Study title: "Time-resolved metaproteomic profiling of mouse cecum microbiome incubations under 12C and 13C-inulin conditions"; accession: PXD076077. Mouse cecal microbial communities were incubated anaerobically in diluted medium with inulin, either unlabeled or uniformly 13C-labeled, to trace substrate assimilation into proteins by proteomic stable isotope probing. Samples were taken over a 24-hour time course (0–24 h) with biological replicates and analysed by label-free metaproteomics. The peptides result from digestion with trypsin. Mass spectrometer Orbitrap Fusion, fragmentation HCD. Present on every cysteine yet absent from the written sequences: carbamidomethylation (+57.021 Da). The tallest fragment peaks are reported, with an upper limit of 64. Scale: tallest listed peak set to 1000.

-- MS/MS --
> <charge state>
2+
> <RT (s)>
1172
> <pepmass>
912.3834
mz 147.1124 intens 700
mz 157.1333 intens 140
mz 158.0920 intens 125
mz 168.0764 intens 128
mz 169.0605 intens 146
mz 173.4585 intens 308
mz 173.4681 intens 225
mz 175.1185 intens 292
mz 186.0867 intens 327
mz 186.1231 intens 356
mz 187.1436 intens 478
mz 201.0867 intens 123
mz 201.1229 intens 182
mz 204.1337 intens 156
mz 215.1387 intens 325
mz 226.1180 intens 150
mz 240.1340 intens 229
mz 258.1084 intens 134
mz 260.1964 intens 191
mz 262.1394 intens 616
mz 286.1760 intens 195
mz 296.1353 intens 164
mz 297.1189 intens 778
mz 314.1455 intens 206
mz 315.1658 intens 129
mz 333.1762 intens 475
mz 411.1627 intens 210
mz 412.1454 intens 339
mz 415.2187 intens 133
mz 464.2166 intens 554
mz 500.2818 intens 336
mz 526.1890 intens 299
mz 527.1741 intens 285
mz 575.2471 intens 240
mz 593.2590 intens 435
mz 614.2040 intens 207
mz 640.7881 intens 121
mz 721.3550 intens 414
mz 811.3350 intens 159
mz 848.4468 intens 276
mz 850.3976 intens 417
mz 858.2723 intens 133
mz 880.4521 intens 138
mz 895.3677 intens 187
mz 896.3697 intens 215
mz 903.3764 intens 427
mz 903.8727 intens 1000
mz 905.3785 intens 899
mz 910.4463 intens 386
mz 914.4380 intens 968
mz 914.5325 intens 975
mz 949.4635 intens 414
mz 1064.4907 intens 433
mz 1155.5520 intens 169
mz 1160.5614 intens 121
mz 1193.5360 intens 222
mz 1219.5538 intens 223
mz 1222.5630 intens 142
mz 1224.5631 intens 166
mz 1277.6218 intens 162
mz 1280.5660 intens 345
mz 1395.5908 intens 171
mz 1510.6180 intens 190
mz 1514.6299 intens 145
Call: QGQDDSEDVEKEMADK
Certainty: secure
Other contenders: none found
Mods: none
Elemental formula: C71H114N20O34S
Mass error: -0.2 ppm
Explained intensity: 54%
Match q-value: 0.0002
Observed mass: 1822.752 Da
Annotated peaks: 147.1124 [y1+] | 158.0920 [a2+] | 168.0764 [b2-H2O+] | 169.0605 [b2-NH3+] | 186.0867 [b2+] | 262.1394 [y2+] | 296.1353 [b3-H2O+] | 297.1189 [b3-NH3+] | 314.1455 [b3+] | 315.1658 [y3-H2O+] | 333.1762 [y3+] | 411.1627 [b4-H2O+] | 412.1454 [b4-NH3+] | 464.2166 [y4+] | 526.1890 [b5-H2O+] | 527.1741 [b5-NH3+] | 575.2471 [y5-H2O+] | 593.2590 [y5+] | 614.2040 [b6-NH3+] | 640.7881 [y11++] | 721.3550 [y6+] | 811.3350 [y14-NH3++] | 850.3976 [y7+] | 858.2723 [b8-NH3+] | 903.3764 [precursor-H2O++] | 903.8727 [precursor-NH3++] | 949.4635 [y8+] | 1064.4907 [y9+] | 1193.5360 [y10+] | 1280.5660 [y11+] | 1395.5908 [y12+] | 1510.6180 [y13+]